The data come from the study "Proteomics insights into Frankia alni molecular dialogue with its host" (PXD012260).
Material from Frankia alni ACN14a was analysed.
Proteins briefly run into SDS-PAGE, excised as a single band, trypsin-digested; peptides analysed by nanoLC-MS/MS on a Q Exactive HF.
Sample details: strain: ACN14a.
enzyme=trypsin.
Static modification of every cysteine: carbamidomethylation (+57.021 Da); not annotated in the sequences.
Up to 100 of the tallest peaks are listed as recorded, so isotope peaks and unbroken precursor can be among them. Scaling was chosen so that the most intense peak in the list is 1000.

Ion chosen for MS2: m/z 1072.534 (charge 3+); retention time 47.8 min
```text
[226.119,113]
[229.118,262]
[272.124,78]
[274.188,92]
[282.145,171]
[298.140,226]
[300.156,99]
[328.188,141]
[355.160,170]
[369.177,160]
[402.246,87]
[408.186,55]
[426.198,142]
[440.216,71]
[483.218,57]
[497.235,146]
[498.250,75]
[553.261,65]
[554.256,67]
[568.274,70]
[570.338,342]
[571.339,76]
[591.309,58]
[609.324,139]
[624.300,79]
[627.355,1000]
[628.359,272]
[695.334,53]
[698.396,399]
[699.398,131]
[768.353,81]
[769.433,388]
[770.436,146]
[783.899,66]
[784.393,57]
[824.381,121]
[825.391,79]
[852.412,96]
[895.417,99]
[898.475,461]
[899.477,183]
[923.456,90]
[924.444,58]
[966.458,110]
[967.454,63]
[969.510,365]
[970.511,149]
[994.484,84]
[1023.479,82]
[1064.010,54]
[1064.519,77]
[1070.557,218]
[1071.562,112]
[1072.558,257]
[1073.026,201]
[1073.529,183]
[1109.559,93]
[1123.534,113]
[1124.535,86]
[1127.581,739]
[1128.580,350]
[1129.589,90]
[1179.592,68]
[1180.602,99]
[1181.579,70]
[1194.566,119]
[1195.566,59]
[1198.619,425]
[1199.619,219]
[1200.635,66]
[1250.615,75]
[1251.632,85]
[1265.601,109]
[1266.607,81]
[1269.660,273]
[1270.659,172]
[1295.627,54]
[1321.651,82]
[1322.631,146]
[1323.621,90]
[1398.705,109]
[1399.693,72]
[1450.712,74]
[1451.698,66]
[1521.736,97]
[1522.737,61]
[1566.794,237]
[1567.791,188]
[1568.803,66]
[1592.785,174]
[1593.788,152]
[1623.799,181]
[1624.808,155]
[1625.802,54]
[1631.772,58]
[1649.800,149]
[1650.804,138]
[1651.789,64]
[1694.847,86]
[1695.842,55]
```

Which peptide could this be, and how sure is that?
EVVPTTPTGPAEAAEAAGPAEAAGTAEAAGPAGAVR (prob. 99%)

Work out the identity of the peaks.
627.355 is y7+ | 1127.581 is y13+ | 898.475 is y10+ | 1198.619 is y14+ | 698.396 is y8+ | 769.433 is y9+ | 969.510 is y11+ | 1128.580 is y13+ isotope | 570.338 is y6+ | 1269.660 is y15+ | 628.359 is y7+ isotope | 229.118 is b2+ | 1566.794 is y18+ | 298.140 is int. PAE | 1199.619 is y14+ isotope | 1070.557 is y12+ | 1567.791 is y18+ isotope | 899.477 is y10+ isotope | 1623.799 is y19+ | 1592.785 is b17+ | 1270.659 is y15+ isotope | 282.145 is int. PTT-H2O | 355.160 is int. GPAE | 369.177 is int. PAEA | 1624.808 is y19+ isotope | 1593.788 is b17+ isotope | 1649.800 is b18+ | 970.511 is y11+ isotope | 497.235 is int. PAEAAG | 770.436 is y9+ isotope | 328.188 is b3+ | 609.324 is b6-H2O+ | 1650.804 is b18+ isotope | 699.398 is y8+ isotope | 226.119 is int. GPA | 1071.562 is y12+ isotope | 1398.705 is y16+ | 1180.602 is y14-H2O+ | 300.156 is int. PTT | 1521.736 is b16+ | 1109.559 is y13-H2O+ | 274.188 is y2+ | 1129.589 is y13+ 2nd isotope | 402.246 is y4+ | 1694.847 is y20+ | 1251.632 is y15-H2O+ | 1321.651 is b14+ | 272.124 is int. AEA | 571.339 is y6+ isotope | 1250.615 is b13+ | 1450.712 is b15+ | 440.216 is int. PAEAA | 1181.579 is y14-NH3+ | 1179.592 is b12+ | 1568.803 is y18+ 2nd isotope | 783.899 is y18++ | 553.261 is int. PTGPAE | 1522.737 is b16+ isotope | 1695.842 is y20+ isotope | 1625.802 is y19+ 2nd isotope

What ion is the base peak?
For m/z 627.355, the assignment is y7+: the last 7 residues (GPAGAVR), charge 1+.

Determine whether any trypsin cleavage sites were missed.
None present.